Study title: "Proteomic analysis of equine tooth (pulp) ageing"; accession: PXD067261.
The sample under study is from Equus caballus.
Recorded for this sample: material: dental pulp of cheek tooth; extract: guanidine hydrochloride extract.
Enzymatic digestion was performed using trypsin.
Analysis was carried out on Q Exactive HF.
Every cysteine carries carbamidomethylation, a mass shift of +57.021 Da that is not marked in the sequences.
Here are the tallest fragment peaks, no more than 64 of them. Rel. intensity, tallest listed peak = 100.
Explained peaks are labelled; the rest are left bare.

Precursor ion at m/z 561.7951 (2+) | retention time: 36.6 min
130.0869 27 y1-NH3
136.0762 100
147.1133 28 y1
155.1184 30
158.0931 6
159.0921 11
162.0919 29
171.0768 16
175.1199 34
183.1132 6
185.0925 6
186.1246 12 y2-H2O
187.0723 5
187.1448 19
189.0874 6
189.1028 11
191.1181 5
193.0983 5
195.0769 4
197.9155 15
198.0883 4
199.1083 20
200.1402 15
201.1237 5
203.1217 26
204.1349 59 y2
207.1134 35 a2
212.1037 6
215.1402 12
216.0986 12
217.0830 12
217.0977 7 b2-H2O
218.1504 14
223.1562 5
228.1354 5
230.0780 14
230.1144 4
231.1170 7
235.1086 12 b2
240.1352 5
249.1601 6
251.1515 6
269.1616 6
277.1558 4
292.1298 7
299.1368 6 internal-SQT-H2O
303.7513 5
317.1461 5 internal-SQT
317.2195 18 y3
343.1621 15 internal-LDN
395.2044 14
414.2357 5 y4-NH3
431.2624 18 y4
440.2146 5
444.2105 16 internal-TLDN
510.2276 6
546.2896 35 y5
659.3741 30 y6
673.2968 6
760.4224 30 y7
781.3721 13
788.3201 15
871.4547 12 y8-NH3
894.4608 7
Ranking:
#1 FSQTLDNIGK (very high)
Molecular formula: C49H79N13O17
Theoretical neutral mass: 1121.5717 Da
Source protein: 1,4-alpha-glucan-branching enzyme (GBE1, Q6EAS5)
Measured neutral mass: 1121.576 Da
Stretches of unproven order: F1-S2